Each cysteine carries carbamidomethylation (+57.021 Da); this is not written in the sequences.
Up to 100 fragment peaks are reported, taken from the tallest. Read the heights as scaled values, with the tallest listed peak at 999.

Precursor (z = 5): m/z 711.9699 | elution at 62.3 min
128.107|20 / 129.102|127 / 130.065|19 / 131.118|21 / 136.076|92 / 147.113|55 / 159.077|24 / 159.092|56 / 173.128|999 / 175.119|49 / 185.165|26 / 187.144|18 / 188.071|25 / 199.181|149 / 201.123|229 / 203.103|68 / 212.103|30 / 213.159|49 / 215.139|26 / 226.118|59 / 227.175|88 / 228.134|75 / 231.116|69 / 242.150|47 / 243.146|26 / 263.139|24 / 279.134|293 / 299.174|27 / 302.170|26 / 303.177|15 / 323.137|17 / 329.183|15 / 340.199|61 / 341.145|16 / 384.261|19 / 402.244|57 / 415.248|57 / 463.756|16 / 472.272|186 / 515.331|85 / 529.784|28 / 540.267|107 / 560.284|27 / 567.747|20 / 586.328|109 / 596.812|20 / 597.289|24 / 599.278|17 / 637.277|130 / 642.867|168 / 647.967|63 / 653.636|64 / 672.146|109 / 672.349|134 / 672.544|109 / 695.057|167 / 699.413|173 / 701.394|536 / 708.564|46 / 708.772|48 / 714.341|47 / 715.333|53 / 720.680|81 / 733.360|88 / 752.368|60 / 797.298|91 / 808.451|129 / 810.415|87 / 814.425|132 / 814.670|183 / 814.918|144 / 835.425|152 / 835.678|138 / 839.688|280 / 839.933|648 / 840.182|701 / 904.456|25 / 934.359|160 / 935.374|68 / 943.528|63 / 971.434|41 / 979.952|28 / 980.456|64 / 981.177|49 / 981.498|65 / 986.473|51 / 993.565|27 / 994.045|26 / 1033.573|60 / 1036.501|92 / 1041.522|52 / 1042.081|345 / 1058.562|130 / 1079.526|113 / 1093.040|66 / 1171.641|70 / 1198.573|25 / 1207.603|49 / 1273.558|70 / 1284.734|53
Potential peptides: {"SITGEQHEDHPNKPPYNTLILIDNKGEIVQR": 0.99}
Calculated mass: 3554.8118 Da; Mass error: +0.4 ppm; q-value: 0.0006; Order not fixed by the main ion series: S1-I2, G4-H10, P11-K13, P15-L19, G26-E27
Peak identities: immonium Y at 136.076; a2 at 173.128; y1 at 175.119; b2 at 201.123; b3 at 302.170; y2 at 303.177; internal-NTL at 329.183; internal-PNK at 340.199; y3 at 402.244; y7^2+ at 415.248; y8-17^2+ at 463.756; y8^2+ at 472.272; y4 at 515.331; y9^2+ at 529.784; b10^2+ at 567.747; y10^2+ at 586.328; y11^2+ at 642.867; y18^3+ at 695.057; y12^2+ at 699.413; y6 at 701.394; prec-17^5+ at 708.564; y8 at 943.528; y17^2+ at 993.565; y18-17^2+ at 1033.573; y9-17 at 1041.522; y18^2+ at 1042.081; y9 at 1058.562; y10 at 1171.641; y11 at 1284.734

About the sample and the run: The digesting enzyme was trypsin. Fragmentation by HCD; spectra measured on Q Exactive.